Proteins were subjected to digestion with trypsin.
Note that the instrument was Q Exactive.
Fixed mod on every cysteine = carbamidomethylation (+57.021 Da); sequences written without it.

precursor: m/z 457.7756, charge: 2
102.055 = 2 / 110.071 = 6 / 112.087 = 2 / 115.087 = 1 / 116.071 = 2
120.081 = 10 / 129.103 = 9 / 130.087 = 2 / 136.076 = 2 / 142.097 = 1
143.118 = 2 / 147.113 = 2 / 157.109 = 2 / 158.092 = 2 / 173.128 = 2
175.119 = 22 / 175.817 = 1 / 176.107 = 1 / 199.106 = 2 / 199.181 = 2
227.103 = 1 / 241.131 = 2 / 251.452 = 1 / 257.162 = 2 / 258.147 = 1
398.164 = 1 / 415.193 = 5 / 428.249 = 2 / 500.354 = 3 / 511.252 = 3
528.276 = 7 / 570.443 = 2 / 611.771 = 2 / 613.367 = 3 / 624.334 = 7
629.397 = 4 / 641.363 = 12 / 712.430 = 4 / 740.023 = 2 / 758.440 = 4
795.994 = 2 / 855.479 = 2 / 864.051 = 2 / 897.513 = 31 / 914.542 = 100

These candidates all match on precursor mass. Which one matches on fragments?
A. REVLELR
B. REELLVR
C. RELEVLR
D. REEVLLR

B, peptide REELLVR. Matched b and y fragment ions: 3 for A, 7 for B, 4 for C and 5 for D.

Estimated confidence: confident
What each peak is:
m/z 102.055: immonium E
m/z 112.087: immonium R-NH3
m/z 157.109: y1-H2O
m/z 158.092: y1-NH3
m/z 175.119: y1
m/z 257.162: y2-NH3
m/z 398.164: b3-NH3
m/z 415.193: b3
m/z 500.354: y4
m/z 511.252: b4-NH3
m/z 528.276: b4
m/z 613.367: a5
m/z 624.334: b5-NH3
m/z 629.397: y5
m/z 641.363: b5
m/z 758.440: y6
m/z 914.542: precursor